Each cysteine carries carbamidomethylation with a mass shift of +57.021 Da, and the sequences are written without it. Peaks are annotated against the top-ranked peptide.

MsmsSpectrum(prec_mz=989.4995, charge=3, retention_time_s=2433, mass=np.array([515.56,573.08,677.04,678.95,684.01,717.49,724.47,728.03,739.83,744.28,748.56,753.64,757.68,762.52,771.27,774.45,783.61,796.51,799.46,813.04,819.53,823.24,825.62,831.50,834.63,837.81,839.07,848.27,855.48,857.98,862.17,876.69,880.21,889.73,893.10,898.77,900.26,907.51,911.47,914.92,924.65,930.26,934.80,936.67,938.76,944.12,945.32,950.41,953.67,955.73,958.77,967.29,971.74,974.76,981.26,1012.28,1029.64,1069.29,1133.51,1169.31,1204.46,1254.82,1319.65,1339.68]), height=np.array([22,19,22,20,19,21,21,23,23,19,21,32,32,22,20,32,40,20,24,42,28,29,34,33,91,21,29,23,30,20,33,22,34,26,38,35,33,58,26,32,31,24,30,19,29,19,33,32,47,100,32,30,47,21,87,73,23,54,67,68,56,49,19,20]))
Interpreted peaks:
- y6, 774.45
- y7, 930.26
- y8, 1029.64
- y8^2, 515.56
- y9^2, 573.08
- y11^2, 678.95
- y14^2, 834.63
- y15^2, 898.77
- y16^2, 955.73
- y17^2, 1012.28
- y19^2, 1133.51
- y21^2, 1204.46
- y22^2, 1254.82
- y23^2, 1319.65
- b8, 831.50
- y11-17, 1339.68
Proposed peptides:
1. EAEETAAELILETPLPDDVREEIVER [99%]
Modified residues: none
Molecular formula: C127H208N32O49
Theoretical neutral mass: 2965.4768 Da
Explained intensity: 31%
Bonds covered: 14 of 25
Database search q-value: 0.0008
Observed mass: 2965.477 Da
Residues whose order the peaks leave open: E1-E3, T13-L15, P16-D17, E21-R26

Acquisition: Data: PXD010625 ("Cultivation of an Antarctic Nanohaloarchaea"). The proteins were cleaved with trypsin. Instrument of acquisition: Orbitrap Fusion Lumos. Fragments were measured at unit resolution, so match them within 0.5 m/z.